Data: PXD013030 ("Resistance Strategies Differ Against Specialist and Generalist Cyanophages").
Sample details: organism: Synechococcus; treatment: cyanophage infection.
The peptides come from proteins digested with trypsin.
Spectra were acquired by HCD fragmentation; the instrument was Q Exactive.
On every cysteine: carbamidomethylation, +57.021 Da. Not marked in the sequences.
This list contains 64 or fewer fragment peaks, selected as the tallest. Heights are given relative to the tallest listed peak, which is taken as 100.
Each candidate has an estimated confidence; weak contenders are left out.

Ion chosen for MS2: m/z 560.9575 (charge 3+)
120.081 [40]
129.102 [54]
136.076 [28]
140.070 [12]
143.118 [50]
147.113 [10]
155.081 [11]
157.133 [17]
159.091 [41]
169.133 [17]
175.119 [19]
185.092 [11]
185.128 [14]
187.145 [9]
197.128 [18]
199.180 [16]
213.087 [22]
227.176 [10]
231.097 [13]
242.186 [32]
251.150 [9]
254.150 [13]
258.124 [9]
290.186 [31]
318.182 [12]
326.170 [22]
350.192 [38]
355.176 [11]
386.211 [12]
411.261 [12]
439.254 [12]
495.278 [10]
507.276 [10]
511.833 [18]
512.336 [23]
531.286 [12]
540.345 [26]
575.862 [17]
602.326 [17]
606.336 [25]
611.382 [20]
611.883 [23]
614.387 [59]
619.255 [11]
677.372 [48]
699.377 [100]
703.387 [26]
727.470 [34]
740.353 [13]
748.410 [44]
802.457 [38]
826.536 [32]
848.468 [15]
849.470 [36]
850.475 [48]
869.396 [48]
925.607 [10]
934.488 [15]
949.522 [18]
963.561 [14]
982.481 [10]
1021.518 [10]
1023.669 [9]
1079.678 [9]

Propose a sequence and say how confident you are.
HLPFMGGELPAELNR
Chance of being right: 99%

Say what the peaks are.
F immonium 120.081; y1+ 175.119; b2+ 251.150; y6++ 350.192; y4+ 531.286; y5+ 602.326; int PFMGGE 619.255; y6+ 699.377; b7+ 740.353; b8+ 869.396; b9+ 982.481

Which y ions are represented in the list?
y1, y4, y5 and y6.

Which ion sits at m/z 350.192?
You are looking at y6++ at m/z 350.192, which corresponds to the last 6 residues (PAELNR), charge 2+.